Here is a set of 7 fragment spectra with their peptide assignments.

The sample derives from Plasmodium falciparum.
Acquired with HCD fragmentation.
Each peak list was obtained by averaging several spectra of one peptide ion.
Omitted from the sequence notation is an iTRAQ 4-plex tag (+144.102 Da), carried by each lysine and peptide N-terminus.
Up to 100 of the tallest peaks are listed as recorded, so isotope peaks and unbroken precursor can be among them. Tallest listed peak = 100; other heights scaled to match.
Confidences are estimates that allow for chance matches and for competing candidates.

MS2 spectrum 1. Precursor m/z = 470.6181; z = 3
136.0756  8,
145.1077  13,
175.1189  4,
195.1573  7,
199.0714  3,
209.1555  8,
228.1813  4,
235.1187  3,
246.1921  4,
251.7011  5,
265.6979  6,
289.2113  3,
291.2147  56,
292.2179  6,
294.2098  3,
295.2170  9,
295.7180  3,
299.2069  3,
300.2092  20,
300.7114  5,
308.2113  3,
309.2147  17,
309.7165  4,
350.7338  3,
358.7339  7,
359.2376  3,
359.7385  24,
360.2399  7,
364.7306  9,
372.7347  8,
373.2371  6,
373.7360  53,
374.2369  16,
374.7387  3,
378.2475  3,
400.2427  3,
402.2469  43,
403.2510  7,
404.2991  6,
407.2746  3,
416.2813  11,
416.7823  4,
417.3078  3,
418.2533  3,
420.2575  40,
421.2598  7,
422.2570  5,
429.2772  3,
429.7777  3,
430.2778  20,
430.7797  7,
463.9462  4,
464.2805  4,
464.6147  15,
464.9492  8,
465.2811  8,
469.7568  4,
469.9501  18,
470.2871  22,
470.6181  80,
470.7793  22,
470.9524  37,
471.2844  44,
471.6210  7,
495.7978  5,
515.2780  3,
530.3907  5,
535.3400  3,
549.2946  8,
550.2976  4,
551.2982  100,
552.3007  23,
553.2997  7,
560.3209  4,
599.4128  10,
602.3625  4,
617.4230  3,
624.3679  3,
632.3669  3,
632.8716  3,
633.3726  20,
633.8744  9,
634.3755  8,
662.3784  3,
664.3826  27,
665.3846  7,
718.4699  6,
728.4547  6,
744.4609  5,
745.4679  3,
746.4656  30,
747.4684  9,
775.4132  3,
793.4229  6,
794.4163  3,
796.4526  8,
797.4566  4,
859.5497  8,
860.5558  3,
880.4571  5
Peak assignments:
- y1, 291.2147
- y2, 420.2575
- y3, 551.2982
- y4, 664.3826
- y5, 793.4229
- y6, 880.4571
- b1, 417.3078
- b1++, 209.1555
- b2, 530.3907
- b2++, 265.6979
- b3, 617.4230
- b3++, 309.2147
- b4, 746.4656
- b4++, 373.7360
- b5, 859.5497
- b5++, 430.2778
- b6++, 495.7978
- b7++, 560.3209
- y2-H2O, 402.2469
- y5-H2O, 775.4132
- b3-H2O, 599.4128
- b3-H2O++, 300.2092
- b4-H2O, 728.4547
- b4-H2O++, 364.7306
- a4, 718.4699
- prec-H2O+++, 464.6147
- prec+++, 470.6181
- cleaved tag, 145.1077
- y1 isotope, 292.2179
- b3-H2O++ isotope, 300.7114
- b3++ isotope, 309.7165
- b4++ isotope, 374.2369
- b4++ 2nd isotope, 374.7387
- y2-H2O isotope, 403.2510
- y2 isotope, 421.2598
- b5++ isotope, 430.7797
- prec-H2O+++ isotope, 464.9492
- prec-H2O+++ 2nd isotope, 465.2811
- prec+++ isotope, 470.9524
- prec+++ 2nd isotope, 471.2844
- prec+++ 3rd isotope, 471.6210
- y3 isotope, 552.3007
- y3 2nd isotope, 553.2997
- y4 isotope, 665.3846
- b4 isotope, 747.4684
- y5 isotope, 794.4163
- b5 isotope, 860.5558
Potential peptides: {"KLSEIMEK": "99%"}
Modified residues: only the fixed ones | Bonds covered: 7 of 7

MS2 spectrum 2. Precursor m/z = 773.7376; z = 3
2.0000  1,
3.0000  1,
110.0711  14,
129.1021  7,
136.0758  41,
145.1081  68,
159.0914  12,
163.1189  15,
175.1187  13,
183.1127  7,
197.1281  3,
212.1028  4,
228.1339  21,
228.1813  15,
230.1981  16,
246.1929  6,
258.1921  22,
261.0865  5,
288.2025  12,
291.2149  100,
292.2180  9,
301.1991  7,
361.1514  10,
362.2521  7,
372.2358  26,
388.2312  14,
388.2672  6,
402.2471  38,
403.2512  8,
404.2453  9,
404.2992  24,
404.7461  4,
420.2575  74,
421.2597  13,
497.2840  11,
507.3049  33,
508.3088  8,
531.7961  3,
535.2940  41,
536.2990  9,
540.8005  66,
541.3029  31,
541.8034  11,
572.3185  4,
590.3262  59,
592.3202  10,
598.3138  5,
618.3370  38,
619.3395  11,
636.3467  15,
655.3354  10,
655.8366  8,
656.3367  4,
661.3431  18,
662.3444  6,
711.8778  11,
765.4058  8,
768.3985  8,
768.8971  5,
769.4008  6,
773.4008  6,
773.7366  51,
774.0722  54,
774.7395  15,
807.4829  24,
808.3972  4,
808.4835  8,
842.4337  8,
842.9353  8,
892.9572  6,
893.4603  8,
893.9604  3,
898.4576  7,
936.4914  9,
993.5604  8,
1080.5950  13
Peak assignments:
- y1, 291.2149
- y2, 420.2575
- y4, 807.4829
- y4++, 404.2453
- y5, 993.5604
- y5++, 497.2840
- y6, 1080.5950
- y6++, 540.8005
- y7++, 598.3138
- y8++, 655.3354
- y9++, 711.8778
- y11++, 842.4337
- b1, 258.1921
- b2, 372.2358
- b3, 535.2940
- b4, 636.3467
- b12++, 892.9572
- y2-H2O, 402.2471
- y6-H2O++, 531.7961
- b4-H2O, 618.3370
- b5-H2O, 765.4058
- a1, 230.1981
- a3, 507.3049
- prec+++, 773.7366
- internal NL, 228.1339
- internal KD, 388.2312
- internal DSWK, 661.3431
- immonium Y, 136.0758
- immonium W, 159.0914
- cleaved tag, 145.1081
- y1 isotope, 292.2180
- y2-H2O isotope, 403.2512
- y4++ isotope, 404.7461
- y2 isotope, 421.2597
- a3 isotope, 508.3088
- b3 isotope, 536.2990
- y6++ isotope, 541.3029
- y6++ 2nd isotope, 541.8034
- b4-H2O isotope, 619.3395
- y8++ isotope, 655.8366
- y8++ 2nd isotope, 656.3367
- internal DSWK isotope, 662.3444
- prec+++ isotope, 774.0722
- y4 isotope, 808.4835
- y11++ isotope, 842.9353
- b12++ isotope, 893.4603
- b12++ 2nd isotope, 893.9604
Potential peptides: {"LNYTFNLNDSWKDEK": "99%"}
Modified residues: only the fixed ones | Bonds covered: 13 of 14

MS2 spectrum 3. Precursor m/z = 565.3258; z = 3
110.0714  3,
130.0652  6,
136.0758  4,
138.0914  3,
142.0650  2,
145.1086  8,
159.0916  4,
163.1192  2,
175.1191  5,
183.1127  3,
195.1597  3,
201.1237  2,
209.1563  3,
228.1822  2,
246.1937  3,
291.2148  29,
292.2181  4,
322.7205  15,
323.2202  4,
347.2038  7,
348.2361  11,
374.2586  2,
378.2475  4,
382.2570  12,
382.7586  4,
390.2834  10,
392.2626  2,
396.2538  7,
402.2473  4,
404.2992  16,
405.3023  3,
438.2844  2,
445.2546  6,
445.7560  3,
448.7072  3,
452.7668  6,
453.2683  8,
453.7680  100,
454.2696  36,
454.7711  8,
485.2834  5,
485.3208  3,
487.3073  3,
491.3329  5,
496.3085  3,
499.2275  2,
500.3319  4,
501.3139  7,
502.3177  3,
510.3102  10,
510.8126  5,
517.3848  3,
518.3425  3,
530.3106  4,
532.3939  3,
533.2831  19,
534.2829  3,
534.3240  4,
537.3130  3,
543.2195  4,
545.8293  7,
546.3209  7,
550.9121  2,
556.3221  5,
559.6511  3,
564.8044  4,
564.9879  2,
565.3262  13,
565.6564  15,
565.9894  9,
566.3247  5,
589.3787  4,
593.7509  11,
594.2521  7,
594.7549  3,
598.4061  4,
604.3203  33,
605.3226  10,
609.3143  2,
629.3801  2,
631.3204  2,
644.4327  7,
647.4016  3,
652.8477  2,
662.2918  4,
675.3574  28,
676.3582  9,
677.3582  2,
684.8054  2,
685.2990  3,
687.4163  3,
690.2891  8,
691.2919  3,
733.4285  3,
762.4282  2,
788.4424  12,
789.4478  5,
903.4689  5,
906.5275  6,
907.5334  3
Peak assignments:
- y1, 175.1191
- y3, 347.2038
- y4, 533.2831
- y5, 604.3203
- y6, 675.3574
- y7, 788.4424
- y8, 903.4689
- b1++, 209.1563
- b3, 644.4327
- b3++, 322.7205
- b4++, 396.2538
- b5, 906.5275
- b5++, 453.7680
- b6++, 510.3102
- b7++, 545.8293
- b5-NH3++, 445.2546
- b7-NH3++, 537.3130
- prec-NH3+++, 559.6511
- prec+++, 565.3262
- immonium W, 159.0916
- cleaved tag, 145.1086
- b3++ isotope, 323.2202
- b5-NH3++ isotope, 445.7560
- b5++ isotope, 454.2696
- b5++ 2nd isotope, 454.7711
- b6++ isotope, 510.8126
- y4 isotope, 534.2829
- prec+++ isotope, 565.6564
- prec+++ 2nd isotope, 565.9894
- prec+++ 3rd isotope, 566.3247
- y5 isotope, 605.3226
- y6 isotope, 676.3582
- y6 2nd isotope, 677.3582
- y7 isotope, 789.4478
- b5 isotope, 907.5334
Potential peptides: {"KLNFDLAAWTAR": "99%"}
Modified residues: only the fixed ones | Bonds covered: 9 of 11

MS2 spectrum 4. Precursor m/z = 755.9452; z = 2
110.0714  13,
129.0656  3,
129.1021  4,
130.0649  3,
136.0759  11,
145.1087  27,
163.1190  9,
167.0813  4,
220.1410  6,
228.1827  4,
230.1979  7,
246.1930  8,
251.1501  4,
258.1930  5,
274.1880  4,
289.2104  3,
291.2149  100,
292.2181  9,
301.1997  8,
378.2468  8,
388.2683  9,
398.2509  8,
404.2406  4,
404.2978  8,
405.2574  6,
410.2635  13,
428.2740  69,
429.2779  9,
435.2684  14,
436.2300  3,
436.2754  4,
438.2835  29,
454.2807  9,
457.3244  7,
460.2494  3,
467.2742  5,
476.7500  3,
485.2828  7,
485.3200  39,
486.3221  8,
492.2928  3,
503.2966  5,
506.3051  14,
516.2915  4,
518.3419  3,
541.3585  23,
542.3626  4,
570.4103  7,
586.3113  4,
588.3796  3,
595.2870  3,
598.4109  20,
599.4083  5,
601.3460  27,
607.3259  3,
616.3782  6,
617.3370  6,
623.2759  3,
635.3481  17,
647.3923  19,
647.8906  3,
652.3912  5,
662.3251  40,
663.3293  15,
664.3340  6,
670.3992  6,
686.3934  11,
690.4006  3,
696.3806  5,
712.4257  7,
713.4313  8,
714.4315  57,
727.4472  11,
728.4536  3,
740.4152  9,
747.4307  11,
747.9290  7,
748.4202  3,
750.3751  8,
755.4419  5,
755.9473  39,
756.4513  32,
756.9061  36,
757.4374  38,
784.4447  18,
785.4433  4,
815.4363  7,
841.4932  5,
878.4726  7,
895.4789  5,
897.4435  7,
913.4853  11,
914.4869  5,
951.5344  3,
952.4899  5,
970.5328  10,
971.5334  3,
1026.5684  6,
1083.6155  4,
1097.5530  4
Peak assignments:
- y1, 291.2149
- y2, 428.2740
- y3, 541.3585
- y4, 670.3992
- y5, 784.4447
- y6, 913.4853
- y7, 1026.5684
- b1, 258.1930
- b3, 485.3200
- b5, 727.4472
- b6, 841.4932
- b7, 970.5328
- b8, 1083.6155
- y1-NH3, 274.1880
- y2-H2O, 410.2635
- y4-H2O, 652.3912
- y6-H2O, 895.4789
- a1, 230.1979
- a3, 457.3244
- prec-NH3++, 747.4307
- prec++, 755.9473
- immonium H, 110.0714
- cleaved tag, 145.1087
- y1 isotope, 292.2181
- y2 isotope, 429.2779
- b3 isotope, 486.3221
- y3 isotope, 542.3626
- b5 isotope, 728.4536
- prec-NH3++ isotope, 747.9290
- prec-NH3++ 2nd isotope, 748.4202
- prec++ isotope, 756.4513
- y5 isotope, 785.4433
- y6 isotope, 914.4869
- b7 isotope, 971.5334
Potential peptides: {"ILNLENELHK": "99%"}
Modified residues: only the fixed ones | Bonds covered: 8 of 9

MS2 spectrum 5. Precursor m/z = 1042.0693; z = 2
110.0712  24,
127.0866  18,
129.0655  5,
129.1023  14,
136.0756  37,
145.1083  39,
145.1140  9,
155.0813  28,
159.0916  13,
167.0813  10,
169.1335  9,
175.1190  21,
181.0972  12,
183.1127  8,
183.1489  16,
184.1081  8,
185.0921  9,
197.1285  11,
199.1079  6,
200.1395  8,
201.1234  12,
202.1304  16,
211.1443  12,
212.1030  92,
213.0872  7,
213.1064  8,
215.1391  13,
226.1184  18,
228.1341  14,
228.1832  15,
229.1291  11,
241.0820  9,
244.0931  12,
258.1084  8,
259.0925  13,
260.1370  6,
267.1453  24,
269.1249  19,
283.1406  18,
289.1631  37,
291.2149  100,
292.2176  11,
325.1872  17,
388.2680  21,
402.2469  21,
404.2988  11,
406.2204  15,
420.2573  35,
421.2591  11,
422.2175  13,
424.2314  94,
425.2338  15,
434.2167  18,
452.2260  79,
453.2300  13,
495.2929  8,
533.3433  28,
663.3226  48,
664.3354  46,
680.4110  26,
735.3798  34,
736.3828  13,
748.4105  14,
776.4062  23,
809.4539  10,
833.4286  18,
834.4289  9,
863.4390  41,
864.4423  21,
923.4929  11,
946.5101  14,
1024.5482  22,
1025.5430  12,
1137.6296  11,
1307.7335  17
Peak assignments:
- y1, 291.2149
- y2, 420.2573
- y3, 533.3433
- y4, 680.4110
- y5, 809.4539
- y6, 923.4929
- y7, 1024.5482
- y8, 1137.6296
- y10, 1307.7335
- b1, 202.1304
- b2, 289.1631
- b3, 452.2260
- b5, 663.3226
- b6, 776.4062
- b7, 833.4286
- b8, 946.5101
- y2-H2O, 402.2469
- b3-H2O, 434.2167
- a3, 424.2314
- a6, 748.4105
- internal PN-CO, 184.1081
- internal IT-H2O, 197.1285
- internal NI-CO, 200.1395
- internal PN, 212.1030
- internal IT, 215.1391
- internal NI, 228.1341
- internal NE, 244.0931
- internal PNI, 325.1872
- internal PNIGL, 495.2929
- immonium Y, 136.0756
- cleaved tag, 145.1083
- internal PN isotope, 213.1064
- y1 isotope, 292.2176
- y2 isotope, 421.2591
- a3 isotope, 425.2338
- b3 isotope, 453.2300
- b7 isotope, 834.4289
- y7 isotope, 1025.5430
Potential peptides: {"GSYPNIGLITNEFLEK": "99%"}
Modified residues: only the fixed ones | Bonds covered: 14 of 15

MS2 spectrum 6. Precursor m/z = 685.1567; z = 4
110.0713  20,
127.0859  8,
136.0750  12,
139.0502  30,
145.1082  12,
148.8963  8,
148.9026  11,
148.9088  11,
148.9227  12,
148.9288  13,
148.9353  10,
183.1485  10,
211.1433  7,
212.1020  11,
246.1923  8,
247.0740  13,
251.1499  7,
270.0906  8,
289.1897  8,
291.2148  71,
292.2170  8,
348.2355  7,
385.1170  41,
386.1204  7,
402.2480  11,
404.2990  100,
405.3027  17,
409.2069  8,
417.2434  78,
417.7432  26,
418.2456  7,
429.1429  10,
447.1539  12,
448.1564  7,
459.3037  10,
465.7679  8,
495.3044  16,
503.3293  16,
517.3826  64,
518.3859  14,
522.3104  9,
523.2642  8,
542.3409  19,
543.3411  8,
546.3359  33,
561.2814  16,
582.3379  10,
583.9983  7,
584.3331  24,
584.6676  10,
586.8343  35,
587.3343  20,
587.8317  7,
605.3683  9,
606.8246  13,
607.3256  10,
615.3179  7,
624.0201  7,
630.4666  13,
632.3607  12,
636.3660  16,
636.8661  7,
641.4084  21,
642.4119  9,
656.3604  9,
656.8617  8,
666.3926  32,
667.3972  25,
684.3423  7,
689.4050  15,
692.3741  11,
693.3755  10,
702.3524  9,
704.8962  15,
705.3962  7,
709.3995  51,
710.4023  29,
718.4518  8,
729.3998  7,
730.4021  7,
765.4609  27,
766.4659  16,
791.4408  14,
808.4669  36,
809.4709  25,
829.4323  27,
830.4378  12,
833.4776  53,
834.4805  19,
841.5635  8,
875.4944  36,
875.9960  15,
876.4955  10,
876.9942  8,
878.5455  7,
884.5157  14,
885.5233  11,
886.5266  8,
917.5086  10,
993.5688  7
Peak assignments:
- y1, 291.2148
- y2, 404.2990
- y3, 517.3826
- y4, 630.4666
- y6, 841.5635
- b3, 605.3683
- b4, 718.4518
- b5, 833.4776
- b5++, 417.2434
- b6++, 465.7679
- b7++, 522.3104
- b8++, 586.8343
- b9++, 636.3660
- b10++, 704.8962
- b13++, 875.4944
- b13+++, 583.9983
- internal PLEVHL, 689.4050
- immonium H, 110.0713
- cleaved tag, 145.1082
- y1 isotope, 292.2170
- y2 isotope, 405.3027
- b5++ isotope, 417.7432
- b5++ 2nd isotope, 418.2456
- y3 isotope, 518.3859
- b8++ isotope, 587.3343
- b8++ 2nd isotope, 587.8317
- b9++ isotope, 636.8661
- b10++ isotope, 705.3962
- b5 isotope, 834.4805
- b13++ isotope, 875.9960
- b13++ 2nd isotope, 876.4955
- b13++ 3rd isotope, 876.9942
Potential peptides: {"KGMLDPLEVHLLDFPNIIIK": "99%"}
Modified residues: only the fixed ones | Bonds covered: 14 of 19

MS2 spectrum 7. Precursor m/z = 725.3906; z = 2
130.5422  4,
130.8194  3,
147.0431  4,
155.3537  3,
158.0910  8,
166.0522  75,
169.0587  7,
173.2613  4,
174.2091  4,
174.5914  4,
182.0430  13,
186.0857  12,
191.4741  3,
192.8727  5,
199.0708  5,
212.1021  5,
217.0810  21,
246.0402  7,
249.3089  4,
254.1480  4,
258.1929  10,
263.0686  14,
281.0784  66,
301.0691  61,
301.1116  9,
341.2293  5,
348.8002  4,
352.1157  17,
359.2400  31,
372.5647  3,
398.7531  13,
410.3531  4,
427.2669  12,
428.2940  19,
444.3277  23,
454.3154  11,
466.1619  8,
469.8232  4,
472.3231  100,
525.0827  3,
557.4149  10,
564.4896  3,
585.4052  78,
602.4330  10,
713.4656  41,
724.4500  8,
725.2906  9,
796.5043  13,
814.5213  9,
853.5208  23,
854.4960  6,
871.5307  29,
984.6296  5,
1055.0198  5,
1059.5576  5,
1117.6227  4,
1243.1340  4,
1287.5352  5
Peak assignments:
- y1, 166.0522
- y2, 281.0784
- y3, 352.1157
- y4, 466.1619
- b1, 258.1929
- b2, 359.2400
- b3, 472.3231
- b4, 585.4052
- b5, 713.4656
- b6, 814.5213
- b7, 871.5307
- b8, 984.6296
- y2-CH4SO, 217.0810
- y2-H2O, 263.0686
- b2-H2O, 341.2293
- b3-H2O, 454.3154
- b6-H2O, 796.5043
- b7-H2O, 853.5208
- b7-NH3, 854.4960
- a3, 444.3277
- a4, 557.4149
- internal NA-CO, 158.0910
- internal NA, 186.0857
- internal NAD, 301.1116
Potential peptides: {"LTLLQTGINADM[Oxidation]": "99%"}
Modified residues: oxidation on M12 | Bonds covered: 11 of 11